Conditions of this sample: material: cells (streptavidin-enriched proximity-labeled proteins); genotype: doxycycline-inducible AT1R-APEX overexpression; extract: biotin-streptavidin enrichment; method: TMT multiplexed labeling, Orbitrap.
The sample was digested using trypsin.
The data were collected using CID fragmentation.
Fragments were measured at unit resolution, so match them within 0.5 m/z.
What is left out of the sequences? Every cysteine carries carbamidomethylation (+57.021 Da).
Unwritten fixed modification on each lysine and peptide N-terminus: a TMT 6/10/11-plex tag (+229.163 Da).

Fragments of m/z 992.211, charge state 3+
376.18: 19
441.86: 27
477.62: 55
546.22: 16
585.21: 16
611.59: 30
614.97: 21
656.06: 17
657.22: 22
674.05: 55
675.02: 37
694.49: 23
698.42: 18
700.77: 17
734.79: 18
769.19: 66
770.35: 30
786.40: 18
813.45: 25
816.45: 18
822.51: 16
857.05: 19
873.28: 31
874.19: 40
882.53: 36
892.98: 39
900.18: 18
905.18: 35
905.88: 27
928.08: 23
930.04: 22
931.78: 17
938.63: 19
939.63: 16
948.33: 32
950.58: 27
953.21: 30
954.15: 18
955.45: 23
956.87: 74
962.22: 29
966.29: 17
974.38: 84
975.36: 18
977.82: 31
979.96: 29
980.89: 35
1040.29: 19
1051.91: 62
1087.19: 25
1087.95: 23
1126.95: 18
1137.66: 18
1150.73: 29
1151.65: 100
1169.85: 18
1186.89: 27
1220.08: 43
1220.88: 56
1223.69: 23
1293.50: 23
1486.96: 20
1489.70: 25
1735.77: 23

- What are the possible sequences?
  1. NQLLAIASSLFVAFQLRAQHFQEN - 0.99

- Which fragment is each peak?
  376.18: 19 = n/a
441.86: 27 = n/a
477.62: 55 = n/a
546.22: 16 = n/a
585.21: 16 = b3
611.59: 30 = n/a
614.97: 21 = n/a
656.06: 17 = y5-H2O
657.22: 22 = n/a
674.05: 55 = y5
675.02: 37 = n/a
694.49: 23 = n/a
698.42: 18 = b4 or y18+++
700.77: 17 = n/a
734.79: 18 = b12-H2O++
769.19: 66 = b5
770.35: 30 = b5 isotope
786.40: 18 = n/a
813.45: 25 = b20+++
816.45: 18 = n/a
822.51: 16 = n/a
857.05: 19 = n/a
873.28: 31 = y7
874.19: 40 = n/a
882.53: 36 = b6
892.98: 39 = n/a
900.18: 18 = n/a
905.18: 35 = b22+++
905.88: 27 = n/a
928.08: 23 = n/a
930.04: 22 = n/a
931.78: 17 = n/a
938.63: 19 = n/a
939.63: 16 = n/a
948.33: 32 = b23+++
950.58: 27 = n/a
953.21: 30 = b7
954.15: 18 = b7 isotope
955.45: 23 = n/a
956.87: 74 = n/a
962.22: 29 = n/a
966.29: 17 = n/a
974.38: 84 = n/a
975.36: 18 = n/a
977.82: 31 = n/a
979.96: 29 = n/a
980.89: 35 = n/a
1040.29: 19 = b8
1051.91: 62 = b17++
1087.19: 25 = b18++
1087.95: 23 = n/a
1126.95: 18 = n/a
1137.66: 18 = n/a
1150.73: 29 = n/a
1151.65: 100 = b19++
1169.85: 18 = n/a
1186.89: 27 = n/a
1220.08: 43 = b20++
1220.88: 56 = n/a
1223.69: 23 = n/a
1293.50: 23 = b21++
1486.96: 20 = n/a
1489.70: 25 = n/a
1735.77: 23 = n/a

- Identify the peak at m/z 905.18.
  The ion at m/z 905.18 is b22+++, corresponding to the first 22 residues (NQLLAIASSLFVAFQLRAQHFQ), charge 3+.

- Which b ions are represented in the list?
  b3, b5, b6, b7, b8, b17, b18, b19, b20, b21, b22 and b23.

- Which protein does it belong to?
  Propionyl-CoA carboxylase alpha chain, mitochondrial (PCCA, P05165), residues 523 to 546.